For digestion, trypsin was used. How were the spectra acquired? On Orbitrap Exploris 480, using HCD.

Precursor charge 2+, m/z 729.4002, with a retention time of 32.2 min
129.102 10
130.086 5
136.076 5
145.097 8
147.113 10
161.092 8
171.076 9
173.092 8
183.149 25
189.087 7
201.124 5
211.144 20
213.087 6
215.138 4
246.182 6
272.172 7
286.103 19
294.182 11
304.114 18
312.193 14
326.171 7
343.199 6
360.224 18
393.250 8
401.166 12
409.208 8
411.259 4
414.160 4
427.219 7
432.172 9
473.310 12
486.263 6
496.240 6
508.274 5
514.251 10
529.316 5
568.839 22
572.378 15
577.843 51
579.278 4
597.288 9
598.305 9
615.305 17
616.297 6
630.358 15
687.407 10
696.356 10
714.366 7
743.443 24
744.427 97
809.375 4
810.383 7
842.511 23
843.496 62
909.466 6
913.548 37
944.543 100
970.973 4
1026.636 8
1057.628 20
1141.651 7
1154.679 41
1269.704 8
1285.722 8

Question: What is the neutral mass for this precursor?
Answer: 1456.786 Da, found by subtracting 1.00728 from the m/z and multiplying the difference by 2.

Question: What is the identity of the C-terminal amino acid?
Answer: Arginine (R)

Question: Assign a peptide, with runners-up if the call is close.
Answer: TAGSDIAVITSGIPR - confident

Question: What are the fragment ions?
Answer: 145.097 [a2], 173.092 [b2], 272.172 [y2], 414.160 [b5-H2O], 432.172 [b5], 529.316 [y5], 616.297 [b7], 630.358 [y6], 743.443 [y7], 842.511 [y8], 913.548 [y9], 1026.636 [y10], 1141.651 [y11], 1285.722 [y13]

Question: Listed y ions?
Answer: y2, y5, y6, y7, y8, y9, y10, y11 and y13.

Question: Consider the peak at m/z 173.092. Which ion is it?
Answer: That peak, m/z 173.092, is b2: the first 2 residues (TA), charge 1+.

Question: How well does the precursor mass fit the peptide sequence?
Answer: -1.9 ppm, based on a calculated m/z of 729.4016.

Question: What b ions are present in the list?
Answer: b2, b5 and b7.